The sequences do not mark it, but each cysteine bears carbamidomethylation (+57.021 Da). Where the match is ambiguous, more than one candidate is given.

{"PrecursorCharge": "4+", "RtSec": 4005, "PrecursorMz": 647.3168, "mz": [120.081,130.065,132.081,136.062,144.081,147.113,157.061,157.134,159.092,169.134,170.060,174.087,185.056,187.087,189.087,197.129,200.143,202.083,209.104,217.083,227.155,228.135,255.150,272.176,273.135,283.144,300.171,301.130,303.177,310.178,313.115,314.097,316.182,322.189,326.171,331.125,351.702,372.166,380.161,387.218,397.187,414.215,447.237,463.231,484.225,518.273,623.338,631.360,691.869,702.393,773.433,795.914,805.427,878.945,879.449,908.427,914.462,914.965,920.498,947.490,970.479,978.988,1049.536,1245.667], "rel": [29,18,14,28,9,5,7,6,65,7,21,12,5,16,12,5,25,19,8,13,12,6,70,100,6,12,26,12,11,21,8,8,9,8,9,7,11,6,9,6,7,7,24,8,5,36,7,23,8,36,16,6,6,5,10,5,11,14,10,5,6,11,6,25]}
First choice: WLNSEEAM[Oxidation]NLHPVEFAALAHYK (confidence 0.99)
Modifications: oxidation on M8; Molecular formula: C118H172N30O34S; Precursor mass error: +0.3 ppm; Explained intensity: 71%; Bonds covered: 17 of 21; Source protein: Protein adenylyltransferase FICD (FICD, Q9BVA6); Taxon: Homo sapiens; Measured neutral mass: 2585.238 Da; Stretches of unproven order: W1-L2, S4-E5, N9-L10, P12-V13
Annotated peaks:
m/z 147.113: y1
m/z 310.178: y2
m/z 447.237: y3
m/z 518.273: y4
m/z 631.360: y5
m/z 316.182: y5^2
m/z 702.393: y6
m/z 351.702: y6^2
m/z 773.433: y7
m/z 387.218: y7^2
m/z 920.498: y8
m/z 1049.536: y9
m/z 1245.667: y11
m/z 623.338: y11^2
m/z 691.869: y12^2
m/z 805.427: y14^2
m/z 878.945: y15^2
m/z 914.462: y16^2
m/z 978.988: y17^2
m/z 300.171: b2
m/z 414.215: b3
m/z 970.479: y17-NH3^2
m/z 397.187: b3-NH3
m/z 484.225: b4-NH3
m/z 272.176: a2
m/z 169.134: int PV-CO
m/z 174.087: int NS-CO
m/z 189.087: int SE-CO
m/z 197.129: int PV
m/z 202.083: int NS
m/z 209.104: int AH
m/z 217.083: int SE
m/z 228.135: int LN
m/z 273.135: int HY-CO
m/z 301.130: int HY
m/z 313.115: int NSE-H2O
m/z 322.189: int LAH
m/z 326.171: int PVE
m/z 331.125: int NSE
m/z 372.166: int AHY
m/z 463.231: int HPVE
m/z 120.081: imm F
m/z 159.092: imm W
m/z 879.449: y15^2 M+1
m/z 914.965: y16^2 M+1

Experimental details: The sample material stems from Homo sapiens. Sample conditions: method: LC-MS/MS Q Exactive. Fragmentation = HCD.